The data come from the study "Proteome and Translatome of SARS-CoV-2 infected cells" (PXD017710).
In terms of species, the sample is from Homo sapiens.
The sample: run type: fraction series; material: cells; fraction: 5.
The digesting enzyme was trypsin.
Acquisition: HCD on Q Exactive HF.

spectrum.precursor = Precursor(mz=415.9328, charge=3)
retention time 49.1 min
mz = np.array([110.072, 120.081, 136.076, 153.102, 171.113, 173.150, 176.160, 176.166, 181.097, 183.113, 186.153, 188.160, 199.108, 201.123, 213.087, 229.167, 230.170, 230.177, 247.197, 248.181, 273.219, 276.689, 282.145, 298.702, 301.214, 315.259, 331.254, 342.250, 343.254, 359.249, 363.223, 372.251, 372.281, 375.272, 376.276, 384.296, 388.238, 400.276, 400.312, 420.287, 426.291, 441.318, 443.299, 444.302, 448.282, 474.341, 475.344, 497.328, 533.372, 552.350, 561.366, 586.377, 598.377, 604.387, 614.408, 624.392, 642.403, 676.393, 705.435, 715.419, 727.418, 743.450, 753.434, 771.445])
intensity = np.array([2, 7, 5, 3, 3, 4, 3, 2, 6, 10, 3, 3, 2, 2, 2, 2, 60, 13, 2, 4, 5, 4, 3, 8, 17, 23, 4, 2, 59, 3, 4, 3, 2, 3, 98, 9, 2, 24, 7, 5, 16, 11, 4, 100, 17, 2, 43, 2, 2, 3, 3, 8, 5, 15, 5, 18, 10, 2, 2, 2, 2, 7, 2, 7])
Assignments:
- 171.113: int TP-CO
- 181.097: int TP-H2O
- 199.108: int TP
- 230.170: cleaved tag
- 315.259: a1
- 343.254: b1
- 359.249: y1-NH3
- 376.276: y1
- 426.291: b2-H2O
- 444.302: b2
- 475.344: y2
- 586.377: y3-H2O
- 604.387: y3
- 614.408: a4
- 624.392: b4-H2O
- 642.403: b4
- 705.435: y4
- 743.450: a5
- 753.434: b5-H2O
- 771.445: b5
First choice: (+229.16)-LTPTEVK(+229.16)
Confidence in the match: 0.99
PTMs: a TMT 6/10/11-plex tag on the N-terminus and a TMT 6/10/11-plex tag on K7; Theoretical neutral mass: 1244.7746 Da; Mass error: +1.6 ppm; Explained intensity: 69%; Bonds covered: 6 of 6; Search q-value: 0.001; From protein: Proteasome subunit alpha type-2 (PSMA2, P25787); Protein positions: 221-227; Protein's organism: Homo sapiens